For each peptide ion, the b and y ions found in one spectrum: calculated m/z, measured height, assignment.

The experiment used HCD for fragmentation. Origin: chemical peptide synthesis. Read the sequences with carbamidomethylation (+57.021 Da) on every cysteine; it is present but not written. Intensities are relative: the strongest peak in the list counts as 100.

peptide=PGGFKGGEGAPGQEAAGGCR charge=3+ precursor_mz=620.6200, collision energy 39
-----
591.267,"100" y6
520.230,"85" y5
720.309,"76" y7
858.410,"76" b10
449.193,"74" y4
905.389,"59" y9
155.081,"48" b2
175.119,"37" y1
1002.442,"31" y10
212.103,"24" b3
501.725,"22" y10 2+
848.368,"21" y8
359.171,"20" b4
787.373,"13" b9
487.266,"12" b5
392.171,"8" y3
-----

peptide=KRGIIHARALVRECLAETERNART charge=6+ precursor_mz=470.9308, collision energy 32
-----
488.744,"100" y8 2+
524.263,"98" y9 2+
424.223,"84" y7 2+
461.247,"43" y4
373.699,"28" y6 2+
309.178,"22" y5 2+
554.323,"18" b14 3+
615.697,"17" b16 3+
630.327,"17" y16 3+
455.309,"16" b4
580.805,"15" y10 2+
120.066,"12" y1
347.204,"11" y3
353.230,"10" b6 2+
568.953,"9" y14 3+
592.018,"8" b15 3+
284.700,"6" b5 2+
658.711,"6" b17 3+
606.648,"6" y15 3+
660.820,"6" y11 2+
500.979,"5" b13 3+
568.393,"5" b5
342.225,"5" b3
746.390,"5" y6
311.535,"3" b8 3+
285.203,"2" b2
171.616,"2" b3 2+
-----

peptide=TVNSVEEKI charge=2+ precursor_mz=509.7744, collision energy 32
-----
818.425,"100" y7
201.123,"47" b2
260.197,"28" y2
389.239,"17" y3
704.383,"14" y6
518.282,"14" y4
617.350,"12" y5
132.102,"6" y1
315.166,"4" b3
402.198,"4" b4
917.494,"4" y8
-----

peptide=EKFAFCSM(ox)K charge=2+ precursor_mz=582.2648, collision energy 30
-----
906.385,"100" y7
759.316,"60" y6
688.279,"46" y5
405.213,"34" b3
517.744,"22" y8 2+
381.180,"18" y3
541.211,"16" y4
258.145,"14" b2
147.113,"12" y1
294.148,"8" y2
476.250,"7" b4
783.349,"3" b6
623.319,"2" b5
1017.417,"2" b8
870.381,"1" b7
453.696,"1" y7 2+
-----

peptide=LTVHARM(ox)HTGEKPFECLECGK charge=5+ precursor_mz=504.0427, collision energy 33
-----
364.165,"100" y3
493.208,"93" y4
606.292,"70" y5
735.000,"54" y18 3+
147.113,"50" y1
766.322,"44" y6
215.139,"43" b2
204.134,"40" y2
570.247,"35" y9 2+
1139.486,"35" y9
895.365,"30" y7
634.294,"30" y10 2+
417.208,"27" b11 3+
675.333,"20" b17 3+
777.850,"20" y13 2+
625.309,"19" b11 2+
584.295,"17" b15 3+
541.280,"13" b14 3+
532.277,"12" b9 2+
-----

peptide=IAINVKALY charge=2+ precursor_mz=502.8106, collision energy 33
-----
185.128,"100" b2
707.409,"55" y6
494.297,"47" y4
182.081,"46" y1
820.493,"44" y7
710.456,"43" b7
639.419,"34" b6
891.530,"29" y8
593.366,"29" y5
823.540,"10" b8
295.165,"7" y2
511.324,"7" b5
298.213,"6" b3
410.750,"6" y7 2+
412.255,"4" b4
366.202,"2" y3
355.732,"1" b7 2+
-----

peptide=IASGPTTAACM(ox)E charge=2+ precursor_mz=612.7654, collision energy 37
-----
295.096,"100" y2
455.126,"56" y3
185.128,"50" b2
148.060,"27" y1
526.164,"13" y4
272.160,"10" b3
699.367,"9" b8
597.201,"7" y5
329.182,"6" b4
770.404,"6" b9
628.330,"5" b7
-----

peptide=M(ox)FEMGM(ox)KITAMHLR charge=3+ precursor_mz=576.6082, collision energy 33
-----
175.119,"100" y1
728.387,"55" y6
717.357,"48" y12 2+
652.835,"40" y11 2+
587.315,"38" y10 2+
790.891,"30" y13 2+
295.111,"29" b2
627.340,"28" y5
424.154,"25" b3
841.471,"24" y7
425.262,"23" y3
558.804,"17" y9 2+
556.302,"17" y4
288.203,"16" y2
-----

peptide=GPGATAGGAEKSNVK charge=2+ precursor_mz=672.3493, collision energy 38
-----
212.103,"100" b3
889.474,"95" y9
960.511,"78" y10
1061.559,"68" y11
155.081,"52" b2
283.140,"44" b4
575.351,"33" y5
1189.617,"31" y13
447.256,"30" y4
147.113,"21" y1
832.452,"20" y8
704.394,"19" y6
643.839,"16" y14 2+
384.188,"15" b5
246.181,"14" y2
531.283,"14" y11 2+
455.225,"14" b6
480.759,"12" y10 2+
360.224,"12" y3
445.241,"11" y9 2+
775.431,"11" y7
512.246,"6" b7
897.442,"6" b11
-----

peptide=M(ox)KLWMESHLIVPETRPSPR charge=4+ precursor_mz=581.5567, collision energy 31
-----
576.330,"100" y10 2+
357.206,"81" y6 2+
632.872,"67" y11 2+
645.668,"49" y16 3+
683.363,"49" y17 3+
519.788,"27" y9 2+
496.948,"26" y13 3+
470.254,"25" y8 2+
583.642,"25" y15 3+
276.138,"22" b2
530.241,"19" b8 2+
389.222,"18" b3
467.937,"18" y12 3+
586.783,"15" b9 2+
701.402,"13" y12 2+
874.959,"12" y15 2+
744.918,"10" y13 2+
456.257,"9" y4
726.061,"9" y18 3+
809.439,"8" y14 2+
575.301,"7" b4
539.962,"7" y14 3+
643.325,"7" b10 2+
692.859,"7" b11 2+
175.119,"6" y1
835.384,"6" b6
272.172,"5" y2
805.907,"4" b13 2+
967.999,"3" y16 2+
684.685,"3" b17 3+
706.341,"3" b5
462.242,"2" b11 3+
623.323,"2" b15 3+
1059.475,"2" b8
195.114,"2" b3 2+
422.251,"1" y11 3+
353.674,"1" b5 2+
228.632,"1" y4 2+
-----

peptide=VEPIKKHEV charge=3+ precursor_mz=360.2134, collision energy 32
-----
384.188,"100" y3
229.118,"88" b2
640.378,"76" y5
425.761,"52" y7 2+
753.462,"37" y6
512.283,"35" y4
481.277,"33" b8 2+
377.235,"12" y6 2+
118.086,"12" y1
320.692,"6" y5 2+
416.756,"6" b7 2+
247.129,"6" y2
-----